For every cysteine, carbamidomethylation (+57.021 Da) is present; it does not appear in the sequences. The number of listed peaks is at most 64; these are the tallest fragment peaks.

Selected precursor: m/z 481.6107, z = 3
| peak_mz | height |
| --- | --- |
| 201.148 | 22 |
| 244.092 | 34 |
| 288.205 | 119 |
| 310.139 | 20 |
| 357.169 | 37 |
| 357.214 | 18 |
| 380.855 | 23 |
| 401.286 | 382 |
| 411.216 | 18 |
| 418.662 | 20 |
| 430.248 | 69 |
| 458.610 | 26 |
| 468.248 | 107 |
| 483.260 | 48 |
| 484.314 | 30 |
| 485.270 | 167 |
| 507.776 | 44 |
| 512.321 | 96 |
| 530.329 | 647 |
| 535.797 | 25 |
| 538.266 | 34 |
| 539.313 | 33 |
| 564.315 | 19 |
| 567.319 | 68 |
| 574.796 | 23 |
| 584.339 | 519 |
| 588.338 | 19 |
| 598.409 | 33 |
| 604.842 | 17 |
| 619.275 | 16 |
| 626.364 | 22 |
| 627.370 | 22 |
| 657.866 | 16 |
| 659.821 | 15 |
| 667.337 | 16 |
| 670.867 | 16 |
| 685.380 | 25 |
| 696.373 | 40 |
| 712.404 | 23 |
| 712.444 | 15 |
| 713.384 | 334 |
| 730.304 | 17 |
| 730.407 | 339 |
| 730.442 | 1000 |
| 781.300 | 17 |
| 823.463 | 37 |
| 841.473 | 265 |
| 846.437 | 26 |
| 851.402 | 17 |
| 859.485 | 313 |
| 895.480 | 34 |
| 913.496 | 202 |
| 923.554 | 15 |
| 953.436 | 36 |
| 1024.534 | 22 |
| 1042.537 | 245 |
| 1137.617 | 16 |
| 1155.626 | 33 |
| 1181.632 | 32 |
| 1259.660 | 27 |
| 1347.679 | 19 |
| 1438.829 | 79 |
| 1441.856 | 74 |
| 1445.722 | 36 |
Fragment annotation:
  288.21 y2
  401.29 y3
  201.15 y3²⁺
  530.33 y4
  730.44 y5
  859.49 y6
  430.25 y6²⁺
  657.87 y10²⁺
  357.21 b3
  485.27 b4
  584.34 b5
  713.38 b6
  913.50 b7
  1042.54 b8
  1155.63 b9
  512.32 y4-H2O
  712.44 y5-H2O
  841.47 y6-H2O
  468.25 b4-NH3
  567.32 b5-NH3
  895.48 b7-H2O
  1024.53 b8-H2O
  1137.62 b9-H2O
  244.09 internal-DQ
Top candidate: KLDQVEK(+72.02)ELLR [high, 90%]
Monoisotopic mass: 1441.8140 Da
Precursor mass error: -2.6 ppm
Backbone bonds with an ion: 8 of 10
From protein: ATP synthase peripheral stalk subunit OSCP, mitochondrial (Atp5po, Q9DB20)
Residues: 54-64
Species: Mus musculus
Order taken from the database: L2-D3, L10-R11

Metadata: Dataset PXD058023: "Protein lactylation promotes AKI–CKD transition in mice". Sample organism: Mus musculus. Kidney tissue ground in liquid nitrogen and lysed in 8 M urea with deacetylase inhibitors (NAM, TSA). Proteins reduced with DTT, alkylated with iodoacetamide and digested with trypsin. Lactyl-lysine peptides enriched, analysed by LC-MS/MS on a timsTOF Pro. Experimental condition: material: kidney. Digestion enzyme: trypsin. Tandem mass spectra were obtained on timsTOF Pro. Note that fragments of known charge are reported as if singly charged.